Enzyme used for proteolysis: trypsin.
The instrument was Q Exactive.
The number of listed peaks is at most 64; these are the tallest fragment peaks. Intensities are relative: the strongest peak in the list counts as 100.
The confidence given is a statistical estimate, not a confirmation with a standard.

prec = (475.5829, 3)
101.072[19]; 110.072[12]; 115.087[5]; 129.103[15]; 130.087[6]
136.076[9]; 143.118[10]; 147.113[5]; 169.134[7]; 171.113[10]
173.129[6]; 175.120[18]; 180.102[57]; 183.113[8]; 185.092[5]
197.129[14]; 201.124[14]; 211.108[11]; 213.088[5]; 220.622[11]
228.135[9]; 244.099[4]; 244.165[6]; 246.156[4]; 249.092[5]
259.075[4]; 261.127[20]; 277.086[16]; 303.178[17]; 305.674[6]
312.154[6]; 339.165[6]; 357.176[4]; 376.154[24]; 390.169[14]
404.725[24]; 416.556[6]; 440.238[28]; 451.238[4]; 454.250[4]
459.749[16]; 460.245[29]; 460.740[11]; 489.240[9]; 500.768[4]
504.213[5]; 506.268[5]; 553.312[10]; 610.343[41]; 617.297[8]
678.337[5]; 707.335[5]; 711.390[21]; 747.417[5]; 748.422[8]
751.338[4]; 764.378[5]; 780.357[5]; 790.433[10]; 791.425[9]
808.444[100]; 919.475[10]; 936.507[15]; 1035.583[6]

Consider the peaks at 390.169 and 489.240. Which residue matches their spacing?
Between the peaks lies a gap of 99.071, matching valine (V), for which the residue mass is 99.068.

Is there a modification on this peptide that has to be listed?
Yes, modified as follows: oxidation on M2.

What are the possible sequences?
  IM[Oxidation]EVQPTGLHQR (confident)

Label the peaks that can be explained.
- Imm-Q, 101.072
- Imm-H, 110.072
- int GL-28, 143.118
- int GL, 171.113
- y1, 175.120
- b2-64, 197.129
- y3^2, 220.622
- int VQ, 228.135
- int M[Oxidation]E-28, 249.092
- int M[Oxidation]E-18, 259.075
- b2, 261.127
- int M[Oxidation]E, 277.086
- y2, 303.178
- y5^2, 305.674
- int EVQ-18, 339.165
- int EVQ, 357.176
- int M[Oxidation]EV, 376.154
- b3, 390.169
- y7^2, 404.725
- y3, 440.238
- p-64^3, 454.250
- y8-18^2, 459.749
- y8-17^2, 460.245
- b4, 489.240
- int M[Oxidation]EVQ, 504.213
- y5, 610.343
- b5, 617.297
- y6, 711.390
- y7-18, 790.433
- y7, 808.444
- y8-17, 919.475
- y8, 936.507

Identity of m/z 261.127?
m/z 261.127 is b2: the first 2 residues (IM), charge 1+.

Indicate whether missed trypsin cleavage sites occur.
No.

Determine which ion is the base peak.
Identity of m/z 808.444: y7 - the last 7 residues (PTGLHQR), charge 1+.